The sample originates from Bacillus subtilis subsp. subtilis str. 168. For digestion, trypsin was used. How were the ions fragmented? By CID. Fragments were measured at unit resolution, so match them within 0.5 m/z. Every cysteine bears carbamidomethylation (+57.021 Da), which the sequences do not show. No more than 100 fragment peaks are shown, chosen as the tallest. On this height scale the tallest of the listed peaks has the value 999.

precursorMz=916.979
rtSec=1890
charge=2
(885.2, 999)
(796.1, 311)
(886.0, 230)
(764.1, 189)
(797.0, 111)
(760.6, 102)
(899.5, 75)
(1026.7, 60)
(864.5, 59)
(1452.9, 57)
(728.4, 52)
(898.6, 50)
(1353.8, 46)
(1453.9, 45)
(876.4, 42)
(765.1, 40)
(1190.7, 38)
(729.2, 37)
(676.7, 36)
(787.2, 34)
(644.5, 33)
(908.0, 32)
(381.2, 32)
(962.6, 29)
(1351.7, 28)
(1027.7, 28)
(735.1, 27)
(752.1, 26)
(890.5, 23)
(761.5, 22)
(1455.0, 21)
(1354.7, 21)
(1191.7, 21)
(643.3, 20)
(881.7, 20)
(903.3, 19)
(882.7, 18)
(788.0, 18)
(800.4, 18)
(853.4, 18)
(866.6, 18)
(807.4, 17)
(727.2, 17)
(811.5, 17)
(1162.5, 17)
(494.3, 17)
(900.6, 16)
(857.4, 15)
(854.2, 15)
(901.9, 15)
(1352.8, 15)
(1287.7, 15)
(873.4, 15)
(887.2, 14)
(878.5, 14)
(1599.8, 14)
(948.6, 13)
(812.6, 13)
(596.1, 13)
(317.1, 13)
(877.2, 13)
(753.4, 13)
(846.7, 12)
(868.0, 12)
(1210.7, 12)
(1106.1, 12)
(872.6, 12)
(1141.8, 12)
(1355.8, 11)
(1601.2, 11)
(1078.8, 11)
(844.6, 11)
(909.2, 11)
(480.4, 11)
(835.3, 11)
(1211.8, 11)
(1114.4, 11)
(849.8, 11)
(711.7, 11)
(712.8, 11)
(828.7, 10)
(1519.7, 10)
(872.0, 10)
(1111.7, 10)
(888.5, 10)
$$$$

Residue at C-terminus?
Lysine, i.e. K.

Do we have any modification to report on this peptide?
Yes, it has oxidation on M14.

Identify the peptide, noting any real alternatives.
LEAPAPIDRNIYVM[+15.9949]SK, probability 0.99

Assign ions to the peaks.
- y3, 381.2
- y5, 643.3
- y8, 1026.7
- y11, 1351.7
- y11++, 676.7
- y13++, 760.6
- y14++, 796.1
- b11, 1190.7
- b12, 1353.8
- b13, 1452.9
- precursor-H2O++, 908.0
- y8 isotope, 1027.7
- b11 isotope, 1191.7
- y11 isotope, 1352.8
- b12 isotope, 1354.7
- b13 isotope, 1453.9

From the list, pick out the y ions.
y3, y5, y8, y11, y13 and y14.